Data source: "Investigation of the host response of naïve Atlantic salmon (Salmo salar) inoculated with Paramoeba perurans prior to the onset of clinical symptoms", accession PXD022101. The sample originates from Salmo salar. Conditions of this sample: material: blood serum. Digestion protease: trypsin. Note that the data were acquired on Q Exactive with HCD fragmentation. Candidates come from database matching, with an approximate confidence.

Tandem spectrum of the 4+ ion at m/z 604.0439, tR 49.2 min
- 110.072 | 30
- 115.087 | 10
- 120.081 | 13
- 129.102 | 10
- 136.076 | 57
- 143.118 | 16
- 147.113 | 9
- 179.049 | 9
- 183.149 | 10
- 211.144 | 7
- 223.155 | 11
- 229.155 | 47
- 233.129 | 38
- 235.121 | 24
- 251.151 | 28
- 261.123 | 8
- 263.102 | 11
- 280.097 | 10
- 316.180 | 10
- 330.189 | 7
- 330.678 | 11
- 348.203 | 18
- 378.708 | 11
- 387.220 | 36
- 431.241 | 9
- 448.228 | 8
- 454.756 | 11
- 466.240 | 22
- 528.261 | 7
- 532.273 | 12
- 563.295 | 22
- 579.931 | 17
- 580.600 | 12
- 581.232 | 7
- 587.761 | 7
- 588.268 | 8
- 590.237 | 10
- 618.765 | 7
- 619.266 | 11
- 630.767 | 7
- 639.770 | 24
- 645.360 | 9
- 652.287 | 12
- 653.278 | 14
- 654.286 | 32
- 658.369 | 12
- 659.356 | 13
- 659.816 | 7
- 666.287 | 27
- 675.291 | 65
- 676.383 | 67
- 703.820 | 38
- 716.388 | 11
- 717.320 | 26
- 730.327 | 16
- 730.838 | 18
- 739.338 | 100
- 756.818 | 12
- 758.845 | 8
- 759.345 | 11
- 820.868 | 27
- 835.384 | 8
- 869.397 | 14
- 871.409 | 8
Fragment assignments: no assignments
Matches: no reliable match
Neutral mass: 2412.146 Da